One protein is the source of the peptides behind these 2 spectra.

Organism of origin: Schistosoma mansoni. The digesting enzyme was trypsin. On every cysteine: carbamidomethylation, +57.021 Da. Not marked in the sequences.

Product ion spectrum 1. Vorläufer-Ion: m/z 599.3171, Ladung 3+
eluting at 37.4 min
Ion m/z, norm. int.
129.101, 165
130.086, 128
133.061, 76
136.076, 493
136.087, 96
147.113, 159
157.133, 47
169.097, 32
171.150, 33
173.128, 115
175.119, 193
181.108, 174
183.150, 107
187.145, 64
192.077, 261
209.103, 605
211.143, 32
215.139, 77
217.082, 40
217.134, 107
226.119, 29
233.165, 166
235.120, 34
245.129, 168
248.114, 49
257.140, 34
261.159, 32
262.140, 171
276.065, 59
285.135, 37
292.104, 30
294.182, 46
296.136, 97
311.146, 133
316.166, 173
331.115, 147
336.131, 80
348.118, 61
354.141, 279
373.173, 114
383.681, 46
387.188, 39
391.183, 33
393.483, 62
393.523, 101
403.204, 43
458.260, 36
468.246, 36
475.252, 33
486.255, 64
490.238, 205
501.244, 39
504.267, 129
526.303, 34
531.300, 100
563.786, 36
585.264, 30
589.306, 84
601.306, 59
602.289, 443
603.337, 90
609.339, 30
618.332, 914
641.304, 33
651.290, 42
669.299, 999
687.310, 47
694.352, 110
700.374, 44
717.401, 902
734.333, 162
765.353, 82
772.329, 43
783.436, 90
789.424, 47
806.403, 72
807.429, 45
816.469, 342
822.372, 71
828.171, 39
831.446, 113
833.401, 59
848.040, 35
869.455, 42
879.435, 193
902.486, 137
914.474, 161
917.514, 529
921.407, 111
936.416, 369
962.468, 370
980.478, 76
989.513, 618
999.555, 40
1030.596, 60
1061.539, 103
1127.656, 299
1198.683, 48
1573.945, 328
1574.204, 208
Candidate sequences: {"TDHPFAPITVVSNNRK": 0.90}
Peak identities:
147.113 → y1 +K
531.300 → y4 +NNR
618.332 → y5 +S
717.401 → y6 +V
816.469 → y7 +V
917.514 → y8 +T
1030.596 → y9 +I
1127.656 → y10 +P
1198.683 → y11 +A
217.082 → b2 +TD
354.141 → b3 +H
669.299 → b6 +PFA
383.681 → b7^2 +P
879.435 → b8 +I
980.478 → b9 +T
129.101 → y1-H2O
130.086 → y1-NH3
601.306 → y5-NH3
700.374 → y6-NH3
336.131 → b3-H2O
651.290 → b6-H2O
962.468 → b9-H2O
1061.539 → b10-H2O
641.304 → a6
316.166 → PFA internal
526.303 → PFAPI internal

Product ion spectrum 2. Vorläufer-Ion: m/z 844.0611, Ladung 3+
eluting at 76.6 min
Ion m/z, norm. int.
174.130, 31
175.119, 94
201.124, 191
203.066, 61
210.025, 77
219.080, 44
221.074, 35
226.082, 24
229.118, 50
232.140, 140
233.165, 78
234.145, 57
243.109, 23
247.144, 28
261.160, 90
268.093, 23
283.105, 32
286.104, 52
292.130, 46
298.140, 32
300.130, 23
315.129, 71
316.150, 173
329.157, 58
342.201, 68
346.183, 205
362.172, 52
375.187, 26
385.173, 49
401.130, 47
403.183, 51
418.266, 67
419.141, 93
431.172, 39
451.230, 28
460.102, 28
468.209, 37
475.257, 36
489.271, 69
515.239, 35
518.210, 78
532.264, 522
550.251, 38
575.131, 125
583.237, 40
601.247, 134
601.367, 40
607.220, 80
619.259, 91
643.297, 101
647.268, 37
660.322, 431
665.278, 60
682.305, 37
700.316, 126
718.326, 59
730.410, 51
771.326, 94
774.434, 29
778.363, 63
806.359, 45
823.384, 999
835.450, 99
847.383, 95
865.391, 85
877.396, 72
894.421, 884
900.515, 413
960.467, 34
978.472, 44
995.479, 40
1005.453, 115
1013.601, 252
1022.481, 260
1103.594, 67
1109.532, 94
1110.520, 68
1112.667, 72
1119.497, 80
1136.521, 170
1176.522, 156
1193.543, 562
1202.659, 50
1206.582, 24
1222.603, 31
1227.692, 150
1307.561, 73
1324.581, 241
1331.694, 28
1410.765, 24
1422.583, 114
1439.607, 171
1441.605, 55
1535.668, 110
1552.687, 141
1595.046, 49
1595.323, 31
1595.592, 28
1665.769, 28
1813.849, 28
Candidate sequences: {"SLDSTDVFILDMGNQAYQWNGR": 0.99}
Peak identities:
175.119 → y1 +R
232.140 → y2 +G
346.183 → y3 +N
532.264 → y4 +W
660.322 → y5 +Q
823.384 → y6 +Y
894.421 → y7 +A
1022.481 → y8 +Q
1136.521 → y9 +N
1193.543 → y10 +G
1324.581 → y11 +M
1439.607 → y12 +D
1552.687 → y13 +L
1665.769 → y14 +I
201.124 → b2 +SL
316.150 → b3 +D
403.183 → b4 +S
619.259 → b6 +TD
718.326 → b7 +V
865.391 → b8 +F
978.472 → b9 +I
1206.582 → b11 +LD
329.157 → y3-NH3
515.239 → y4-NH3
643.297 → y5-NH3
806.359 → y6-NH3
877.396 → y7-NH3
1005.453 → y8-NH3
1119.497 → y9-NH3
1176.522 → y10-NH3
1307.561 → y11-NH3
1422.583 → y12-NH3
1535.668 → y13-NH3
298.140 → b3-H2O
385.173 → b4-H2O
601.247 → b6-H2O
700.316 → b7-H2O
847.383 → b8-H2O
960.467 → b9-H2O
375.187 → a4
203.066 → DS internal
229.118 → LD internal
233.165 → FI-CO internal
243.109 → NQ internal
247.144 → VF internal
261.160 → FI internal
292.130 → YQ internal
300.130 → GNQ internal
342.201 → ILD internal
362.172 → DVF internal
419.141 → DSTD internal
431.172 → MGNQ internal
475.257 → DVFI internal
489.271 → FILD internal

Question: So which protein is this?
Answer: Putative gelsolin (G4VIJ1).

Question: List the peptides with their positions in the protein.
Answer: SLDSTDVFILDMGNQAYQWNGR (190-211), TDHPFAPITVVSNNRK (340-355).

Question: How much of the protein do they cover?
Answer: 38 of 364 amino acid residues (10%).